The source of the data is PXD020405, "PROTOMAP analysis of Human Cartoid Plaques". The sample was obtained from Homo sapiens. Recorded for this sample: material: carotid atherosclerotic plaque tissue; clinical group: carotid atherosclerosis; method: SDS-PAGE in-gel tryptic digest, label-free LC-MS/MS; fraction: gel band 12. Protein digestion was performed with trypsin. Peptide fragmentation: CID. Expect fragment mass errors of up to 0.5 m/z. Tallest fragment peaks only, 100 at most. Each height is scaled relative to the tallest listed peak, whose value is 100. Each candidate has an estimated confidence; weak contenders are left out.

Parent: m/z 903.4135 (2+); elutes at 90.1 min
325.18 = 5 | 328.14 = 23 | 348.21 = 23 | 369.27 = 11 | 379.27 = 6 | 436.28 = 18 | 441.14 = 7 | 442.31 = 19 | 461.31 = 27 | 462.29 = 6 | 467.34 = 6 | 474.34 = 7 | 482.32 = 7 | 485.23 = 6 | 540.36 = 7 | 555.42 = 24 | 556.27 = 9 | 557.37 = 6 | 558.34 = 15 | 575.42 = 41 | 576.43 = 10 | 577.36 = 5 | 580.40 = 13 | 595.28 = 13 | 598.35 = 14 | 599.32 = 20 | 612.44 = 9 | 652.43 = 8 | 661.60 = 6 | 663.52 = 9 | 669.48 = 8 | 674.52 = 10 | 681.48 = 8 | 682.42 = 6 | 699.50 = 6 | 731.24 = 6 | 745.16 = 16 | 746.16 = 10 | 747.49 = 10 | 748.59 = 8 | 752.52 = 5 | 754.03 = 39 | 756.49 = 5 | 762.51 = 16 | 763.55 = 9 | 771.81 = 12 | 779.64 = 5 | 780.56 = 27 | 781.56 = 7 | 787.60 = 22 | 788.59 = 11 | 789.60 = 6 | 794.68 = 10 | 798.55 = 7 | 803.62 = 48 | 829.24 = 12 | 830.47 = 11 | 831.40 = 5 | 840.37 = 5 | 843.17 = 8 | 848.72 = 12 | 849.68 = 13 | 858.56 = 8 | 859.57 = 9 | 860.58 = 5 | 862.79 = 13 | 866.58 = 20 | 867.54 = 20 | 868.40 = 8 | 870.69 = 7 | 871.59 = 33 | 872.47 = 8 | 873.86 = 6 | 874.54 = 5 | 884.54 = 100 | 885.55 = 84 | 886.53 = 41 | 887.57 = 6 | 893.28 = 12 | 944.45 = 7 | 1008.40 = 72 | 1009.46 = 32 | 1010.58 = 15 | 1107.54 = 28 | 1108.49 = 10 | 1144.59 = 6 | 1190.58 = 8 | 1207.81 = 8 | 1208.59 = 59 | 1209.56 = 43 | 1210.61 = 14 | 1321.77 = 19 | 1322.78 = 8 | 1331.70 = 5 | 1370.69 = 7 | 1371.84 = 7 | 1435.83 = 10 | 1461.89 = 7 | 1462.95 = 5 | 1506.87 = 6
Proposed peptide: TVVGQITVDMM[Dioxidation]YGGM[Oxidation]R (strong); else TVVGQITVDM[Dioxidation]MYGGM[Oxidation]R (very weak)
Localization is not certain.
Modifications: dioxidation on M11 and oxidation on M15 | Formula: C74H124N20O26S3 | Matched intensity: 37% | Bonds covered: 11 of 15 | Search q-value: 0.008 | Species: Homo sapiens
Ions assigned (top candidate):
379.27: y_3
436.28: y_4
599.32: y_5
762.51: y_6
893.28: y_7
1008.40: y_8
1107.54: y_9
1208.59: y_10
1321.77: y_11
661.60: y_11^2
1506.87: y_13
754.03: y_13^2
803.62: y_14^2
485.23: b_5
598.35: b_6
699.50: b_7
798.55: b_8
1207.81: b_11
1370.69: b_12
467.34: b_5-H2O
580.40: b_6-H2O
681.48: b_7-H2O
780.56: b_8-H2O
763.55: y_6 13C
1009.46: y_8 13C
1108.49: y_9 13C
1209.56: y_10 13C
1322.78: y_11 13C
1371.84: b_12 13C